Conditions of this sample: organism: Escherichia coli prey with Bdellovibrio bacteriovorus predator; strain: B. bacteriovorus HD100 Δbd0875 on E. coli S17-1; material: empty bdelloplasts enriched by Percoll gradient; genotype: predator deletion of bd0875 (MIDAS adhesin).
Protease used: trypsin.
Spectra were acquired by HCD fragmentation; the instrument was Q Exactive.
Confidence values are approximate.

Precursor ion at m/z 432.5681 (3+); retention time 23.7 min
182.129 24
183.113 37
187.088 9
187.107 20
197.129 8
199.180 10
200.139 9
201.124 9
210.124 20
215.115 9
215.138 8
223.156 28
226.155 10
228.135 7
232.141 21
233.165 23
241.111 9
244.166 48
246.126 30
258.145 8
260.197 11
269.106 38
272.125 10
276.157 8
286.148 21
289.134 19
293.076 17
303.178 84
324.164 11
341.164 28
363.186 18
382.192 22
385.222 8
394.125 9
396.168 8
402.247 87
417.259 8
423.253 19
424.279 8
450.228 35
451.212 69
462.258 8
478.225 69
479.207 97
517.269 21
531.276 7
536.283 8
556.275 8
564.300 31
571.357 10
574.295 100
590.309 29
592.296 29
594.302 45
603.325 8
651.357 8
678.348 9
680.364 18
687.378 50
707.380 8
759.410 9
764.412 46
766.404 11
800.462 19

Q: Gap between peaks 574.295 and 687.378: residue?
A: The distance between the peaks is 113.083, which fits the residue mass of leucine or isoleucine (L/I), 113.084.

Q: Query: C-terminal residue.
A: R = arginine.

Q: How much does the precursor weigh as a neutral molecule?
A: Neutral mass: 1294.682 Da; formula: (m/z − 1.00728) × 3.

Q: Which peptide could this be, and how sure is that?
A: QVMHIIGDVAGR (high, 99%)

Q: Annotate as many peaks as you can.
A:
m/z 232.141: y2
m/z 303.178: y3
m/z 402.247: y4
m/z 517.269: y5
m/z 574.295: y6
m/z 687.378: y7
m/z 800.462: y8
m/z 228.135: b2
m/z 215.115: y2-NH3
m/z 286.148: y3-NH3
m/z 385.222: y4-NH3
m/z 210.124: b2-H2O
m/z 341.164: b3-H2O
m/z 478.225: b4-H2O
m/z 479.207: b4-NH3
m/z 592.296: b5-NH3
m/z 200.139: a2
m/z 241.111: int(MH-CO)
m/z 269.106: int(MH)
m/z 272.125: int(GDV)
m/z 382.192: int(MHI)

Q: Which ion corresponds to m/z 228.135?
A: The m/z 228.135 peak is b2, meaning the first 2 residues (QV), charge 1+.

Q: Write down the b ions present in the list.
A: b2.

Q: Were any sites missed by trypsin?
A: No.

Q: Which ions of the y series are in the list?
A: y2, y3, y4, y5, y6, y7 and y8.